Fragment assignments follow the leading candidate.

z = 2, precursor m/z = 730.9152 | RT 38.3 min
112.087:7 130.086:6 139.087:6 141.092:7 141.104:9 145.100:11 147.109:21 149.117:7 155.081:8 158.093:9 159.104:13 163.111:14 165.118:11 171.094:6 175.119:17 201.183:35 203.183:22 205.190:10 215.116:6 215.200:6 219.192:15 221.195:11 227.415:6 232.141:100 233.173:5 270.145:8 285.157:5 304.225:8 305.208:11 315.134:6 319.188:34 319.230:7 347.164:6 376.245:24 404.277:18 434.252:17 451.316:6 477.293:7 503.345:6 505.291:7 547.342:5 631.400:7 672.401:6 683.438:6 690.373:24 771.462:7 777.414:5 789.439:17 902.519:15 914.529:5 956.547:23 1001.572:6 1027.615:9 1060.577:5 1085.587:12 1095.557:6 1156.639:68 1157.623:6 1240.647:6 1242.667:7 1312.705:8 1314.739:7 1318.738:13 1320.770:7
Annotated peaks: y1 = 175.12, y2 = 232.14, y3 = 347.16, y6 = 672.40, y7 = 771.46, y9 = 956.55, y10 = 1085.59, b1 = 376.25, b2 = 505.29, b4 = 690.37, b5 = 789.44, b6 = 902.52, y1-NH3 = 158.09, y2-NH3 = 215.12, a2 = 477.29, int. GQV = 285.16, Imm-R-NH3 = 112.09
Possible identities:
1. (+304.21)-AEGQVLVLDGR [confident, 99%]
Share of listed intensity explained: 36% | Bonds covered: 8 of 10 | Neutral mass: 1459.816 Da

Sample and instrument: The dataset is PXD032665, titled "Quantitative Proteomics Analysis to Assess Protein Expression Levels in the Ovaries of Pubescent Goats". The sample was obtained from Capra hircus. The study compares ovarian protein abundance between prepubertal and pubertal goats of an indigenous breed to find proteins linked to puberty onset. Left ovaries from three prepubertal and three pubertal goats were labelled with iTRAQ, pooled and analysed together by LC-MS/MS. Sample conditions: strain: Anhui white goat; material: ovary; itraq mix: prepubertal and pubertal ovaries. enzyme=trypsin. MS/MS acquired on Q Exactive HF.